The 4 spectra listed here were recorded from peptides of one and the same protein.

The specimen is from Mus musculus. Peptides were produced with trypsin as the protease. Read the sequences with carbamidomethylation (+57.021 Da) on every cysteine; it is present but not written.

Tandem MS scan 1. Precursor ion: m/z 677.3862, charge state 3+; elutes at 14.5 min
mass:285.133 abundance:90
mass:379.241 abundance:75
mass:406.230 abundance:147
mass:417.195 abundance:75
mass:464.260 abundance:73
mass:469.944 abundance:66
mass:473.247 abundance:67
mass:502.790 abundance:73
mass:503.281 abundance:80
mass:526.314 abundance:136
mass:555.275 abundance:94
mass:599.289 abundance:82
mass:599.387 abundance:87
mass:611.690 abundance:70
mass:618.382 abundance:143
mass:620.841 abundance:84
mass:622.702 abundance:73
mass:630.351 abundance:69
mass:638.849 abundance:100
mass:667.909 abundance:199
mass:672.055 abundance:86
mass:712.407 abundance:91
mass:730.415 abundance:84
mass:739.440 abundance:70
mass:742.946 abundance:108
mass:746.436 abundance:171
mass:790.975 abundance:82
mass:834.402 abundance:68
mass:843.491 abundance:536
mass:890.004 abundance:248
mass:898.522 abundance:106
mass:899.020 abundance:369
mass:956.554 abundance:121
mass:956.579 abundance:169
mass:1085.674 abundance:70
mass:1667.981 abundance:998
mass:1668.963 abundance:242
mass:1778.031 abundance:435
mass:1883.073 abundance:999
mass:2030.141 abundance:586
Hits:
  FSQSVFHLKLPQVLSATK: 99%
Matched peaks: 406.23 [y4+]; 618.38 [y6+]; 746.44 [y7+]; 843.49 [y8+]; 956.58 [y9+]; 599.39 [y11++]; 667.91 [y12++]; 790.98 [y14++]; 1667.98 [y15+]; 898.52 [y16++]; 1883.07 [y17+]; 417.20 [b7++]; 1778.03 [y16-H2O+]; 890.00 [y16-NH3++]; 2030.14 [parent+]; 285.13 [internal FH]; 379.24 [internal HLK]; 526.31 [internal FHLK]

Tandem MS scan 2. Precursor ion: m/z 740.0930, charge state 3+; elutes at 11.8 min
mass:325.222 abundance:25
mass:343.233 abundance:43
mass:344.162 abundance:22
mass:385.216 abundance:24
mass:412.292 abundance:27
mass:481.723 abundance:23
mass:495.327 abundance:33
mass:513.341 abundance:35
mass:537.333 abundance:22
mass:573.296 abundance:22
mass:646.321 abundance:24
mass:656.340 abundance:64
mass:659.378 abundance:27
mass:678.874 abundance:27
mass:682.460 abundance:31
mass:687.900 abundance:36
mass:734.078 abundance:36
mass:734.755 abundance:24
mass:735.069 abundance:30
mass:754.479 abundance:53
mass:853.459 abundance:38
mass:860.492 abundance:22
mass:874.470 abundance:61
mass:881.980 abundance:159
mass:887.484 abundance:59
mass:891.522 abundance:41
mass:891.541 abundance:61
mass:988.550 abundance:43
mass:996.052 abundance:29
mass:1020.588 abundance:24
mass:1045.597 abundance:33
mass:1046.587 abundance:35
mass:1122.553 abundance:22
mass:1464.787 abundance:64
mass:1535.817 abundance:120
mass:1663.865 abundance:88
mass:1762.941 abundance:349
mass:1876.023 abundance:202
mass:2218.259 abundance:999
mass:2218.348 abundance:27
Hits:
  KTLLGPAYGSPIEHAQVLPVK: 99%
Matched peaks: 754.48 [y7+]; 891.54 [y8+]; 1020.59 [y9+]; 659.38 [y12++]; 687.90 [y13++]; 853.46 [y16++]; 1045.60 [y20++]; 343.23 [b3+]; 513.34 [b5+]; 988.55 [b10+]; 1464.79 [b14+]; 1535.82 [b15+]; 1663.87 [b16+]; 1762.94 [b17+]; 881.98 [b17++]; 1876.02 [b18+]; 678.87 [y13-H2O++]; 325.22 [b3-H2O+]; 495.33 [b5-H2O+]; 734.08 [parent-H2O+++]; 2218.26 [parent+]

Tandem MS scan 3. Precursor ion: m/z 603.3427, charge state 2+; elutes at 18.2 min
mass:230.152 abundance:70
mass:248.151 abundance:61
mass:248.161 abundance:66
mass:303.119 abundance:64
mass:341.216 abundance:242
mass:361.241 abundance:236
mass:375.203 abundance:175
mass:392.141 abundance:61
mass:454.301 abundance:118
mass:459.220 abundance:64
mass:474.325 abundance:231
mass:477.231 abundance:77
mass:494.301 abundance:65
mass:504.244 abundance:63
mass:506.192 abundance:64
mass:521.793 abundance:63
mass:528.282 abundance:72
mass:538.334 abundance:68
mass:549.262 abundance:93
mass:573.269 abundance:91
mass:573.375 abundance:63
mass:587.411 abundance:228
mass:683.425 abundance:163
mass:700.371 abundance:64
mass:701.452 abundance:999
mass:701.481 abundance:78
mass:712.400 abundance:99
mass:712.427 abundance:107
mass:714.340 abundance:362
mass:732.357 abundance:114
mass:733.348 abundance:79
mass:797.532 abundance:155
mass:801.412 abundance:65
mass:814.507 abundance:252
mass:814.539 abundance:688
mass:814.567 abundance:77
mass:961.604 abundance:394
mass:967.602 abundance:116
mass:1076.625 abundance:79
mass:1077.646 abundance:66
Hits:
  EDFLNLLLTK: 99%
Matched peaks: 248.16 [y2+]; 361.24 [y3+]; 474.33 [y4+]; 587.41 [y5+]; 701.45 [y6+]; 814.54 [y7+]; 961.60 [y8+]; 1076.63 [y9+]; 392.14 [b3+]; 732.36 [b6+]; 230.15 [y2-H2O+]; 714.34 [b6-H2O+]; 341.22 [internal LNL]; 375.20 [internal FLN]; 454.30 [internal LNLL]

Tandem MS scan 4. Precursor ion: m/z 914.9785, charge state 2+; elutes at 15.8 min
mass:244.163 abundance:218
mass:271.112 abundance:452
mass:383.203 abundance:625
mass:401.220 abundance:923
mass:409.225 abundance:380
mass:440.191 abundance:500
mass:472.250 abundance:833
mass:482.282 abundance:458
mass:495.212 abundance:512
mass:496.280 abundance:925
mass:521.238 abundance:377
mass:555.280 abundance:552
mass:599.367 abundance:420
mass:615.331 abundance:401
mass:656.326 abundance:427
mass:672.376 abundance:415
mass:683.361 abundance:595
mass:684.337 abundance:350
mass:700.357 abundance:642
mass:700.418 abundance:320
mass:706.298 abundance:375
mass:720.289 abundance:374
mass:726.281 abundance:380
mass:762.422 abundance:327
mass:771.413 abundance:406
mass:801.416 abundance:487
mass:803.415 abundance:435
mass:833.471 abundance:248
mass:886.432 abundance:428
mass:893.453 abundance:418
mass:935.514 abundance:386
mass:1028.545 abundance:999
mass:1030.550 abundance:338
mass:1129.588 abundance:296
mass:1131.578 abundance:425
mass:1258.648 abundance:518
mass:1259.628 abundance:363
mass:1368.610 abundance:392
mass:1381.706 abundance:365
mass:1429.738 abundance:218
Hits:
  WTLAVETPACTLELPK: 99%
Matched peaks: 244.16 [y2+]; 599.37 [y5+]; 700.42 [y6+]; 1028.55 [y9+]; 1129.59 [y10+]; 1258.65 [y11+]; 771.41 [y14++]; 401.22 [b3+]; 472.25 [b4+]; 700.36 [b6+]; 801.42 [b7+]; 762.42 [y14-H2O++]; 383.20 [b3-H2O+]

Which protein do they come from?
Cilia- and flagella-associated protein 251 (Cfap251, E9Q743).

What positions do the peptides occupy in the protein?
WTLAVETPACTLELPK (526-541), FSQSVFHLKLPQVLSATK (598-615), KTLLGPAYGSPIEHAQVLPVK (982-1002), EDFLNLLLTK (1219-1228).

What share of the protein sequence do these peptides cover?
Coverage: 65 of 1299 residues, 5%.